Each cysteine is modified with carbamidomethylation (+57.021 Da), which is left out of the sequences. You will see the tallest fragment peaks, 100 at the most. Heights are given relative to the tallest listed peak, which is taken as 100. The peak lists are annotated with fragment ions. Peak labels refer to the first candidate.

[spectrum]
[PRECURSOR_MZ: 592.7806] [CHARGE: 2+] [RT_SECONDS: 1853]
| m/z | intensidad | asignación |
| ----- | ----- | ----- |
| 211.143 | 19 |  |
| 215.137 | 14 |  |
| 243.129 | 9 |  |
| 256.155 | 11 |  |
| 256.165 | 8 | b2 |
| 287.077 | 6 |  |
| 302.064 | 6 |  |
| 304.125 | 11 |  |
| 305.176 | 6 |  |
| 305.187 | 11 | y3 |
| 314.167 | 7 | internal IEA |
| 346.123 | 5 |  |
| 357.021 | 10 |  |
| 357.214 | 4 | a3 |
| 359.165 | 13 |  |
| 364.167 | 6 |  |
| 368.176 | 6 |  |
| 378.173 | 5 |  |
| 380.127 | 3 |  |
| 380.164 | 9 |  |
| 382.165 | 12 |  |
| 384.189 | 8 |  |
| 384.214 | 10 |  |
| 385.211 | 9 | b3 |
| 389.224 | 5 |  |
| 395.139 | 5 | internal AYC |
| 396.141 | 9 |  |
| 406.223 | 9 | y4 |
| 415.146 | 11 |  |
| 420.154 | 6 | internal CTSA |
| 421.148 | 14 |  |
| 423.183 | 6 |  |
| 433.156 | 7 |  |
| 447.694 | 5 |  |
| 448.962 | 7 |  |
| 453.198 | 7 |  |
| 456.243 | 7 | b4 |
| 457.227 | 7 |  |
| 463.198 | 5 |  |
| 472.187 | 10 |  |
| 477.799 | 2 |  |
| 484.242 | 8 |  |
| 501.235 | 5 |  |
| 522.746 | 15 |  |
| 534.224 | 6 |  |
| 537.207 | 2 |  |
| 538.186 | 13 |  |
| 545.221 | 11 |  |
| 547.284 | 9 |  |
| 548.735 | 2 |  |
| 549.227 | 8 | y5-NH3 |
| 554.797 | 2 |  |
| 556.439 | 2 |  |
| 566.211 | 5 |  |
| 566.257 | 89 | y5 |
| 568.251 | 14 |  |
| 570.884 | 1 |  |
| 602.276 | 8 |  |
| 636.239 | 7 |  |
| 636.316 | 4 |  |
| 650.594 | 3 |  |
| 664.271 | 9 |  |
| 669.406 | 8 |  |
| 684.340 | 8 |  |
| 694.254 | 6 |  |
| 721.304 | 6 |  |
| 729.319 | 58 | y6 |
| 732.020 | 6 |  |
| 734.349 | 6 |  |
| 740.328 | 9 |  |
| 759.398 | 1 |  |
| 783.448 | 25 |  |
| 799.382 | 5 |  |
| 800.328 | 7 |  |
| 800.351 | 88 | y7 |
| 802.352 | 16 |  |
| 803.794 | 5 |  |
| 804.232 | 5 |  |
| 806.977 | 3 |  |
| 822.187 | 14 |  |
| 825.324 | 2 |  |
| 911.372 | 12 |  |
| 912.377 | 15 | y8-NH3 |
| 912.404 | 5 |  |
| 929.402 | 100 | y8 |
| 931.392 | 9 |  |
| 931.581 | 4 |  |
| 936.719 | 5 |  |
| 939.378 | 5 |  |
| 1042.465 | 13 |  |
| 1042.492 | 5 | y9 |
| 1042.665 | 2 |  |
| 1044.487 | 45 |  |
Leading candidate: [Carbamyl]-VIEAYCTSAK, 80%
Observed mass: 1183.547 Da

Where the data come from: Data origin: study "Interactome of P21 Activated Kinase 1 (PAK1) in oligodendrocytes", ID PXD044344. The sample material stems from Rattus norvegicus. Digestion enzyme: trypsin. Measurements were performed with timsTOF Pro as the instrument.